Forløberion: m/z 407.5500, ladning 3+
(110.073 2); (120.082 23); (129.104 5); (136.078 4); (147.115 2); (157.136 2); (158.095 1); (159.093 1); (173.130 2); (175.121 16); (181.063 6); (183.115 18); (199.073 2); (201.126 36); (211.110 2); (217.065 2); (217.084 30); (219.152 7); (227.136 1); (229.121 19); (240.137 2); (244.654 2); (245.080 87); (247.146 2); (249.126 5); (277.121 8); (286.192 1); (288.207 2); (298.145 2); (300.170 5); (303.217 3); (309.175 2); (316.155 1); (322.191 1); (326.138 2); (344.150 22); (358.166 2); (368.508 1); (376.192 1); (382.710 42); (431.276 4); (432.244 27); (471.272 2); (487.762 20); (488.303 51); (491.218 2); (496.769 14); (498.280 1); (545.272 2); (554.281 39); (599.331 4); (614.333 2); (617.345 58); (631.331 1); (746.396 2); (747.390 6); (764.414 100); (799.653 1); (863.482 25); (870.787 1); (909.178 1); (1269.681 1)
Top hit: IDEVFEGQKR
P(correct): 0.99
Modifications: none | Monoisotopic mass: 1219.6197 Da | Share of listed intensity explained: 91% | Bond coverage: 9 of 9 | Source protein: Ciliary microtubule inner protein 4 (CIMIP4, O43247) | Species: Homo sapiens | Measured neutral mass: 1219.628 Da | Stretches of unproven order: none
What each peak is:
175.121,y1
303.217,y2
431.276,y3
488.303,y4
244.654,y4(2+)
617.345,y5
309.175,y5(2+)
764.414,y6
382.710,y6(2+)
863.482,y7
432.244,y7(2+)
496.769,y8(2+)
554.281,y9(2+)
229.121,b2
358.166,b3
158.095,y1-NH3
286.192,y2-NH3
471.272,y4-NH3
599.331,y5-H2O
300.170,y5-H2O(2+)
746.396,y6-H2O
747.390,y6-NH3
487.762,y8-H2O(2+)
545.272,y9-H2O(2+)
211.110,b2-H2O
201.126,a2
217.084,internal DE-CO
219.152,internal VF-CO
245.080,internal DE
247.146,internal VF
249.126,internal FE-CO
277.121,internal FE
326.138,internal DEV-H2O
344.150,internal DEV
376.192,internal EVF
491.218,internal DEVF
120.082,immonium F

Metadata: The sample is from Homo sapiens. Dissociation method: HCD.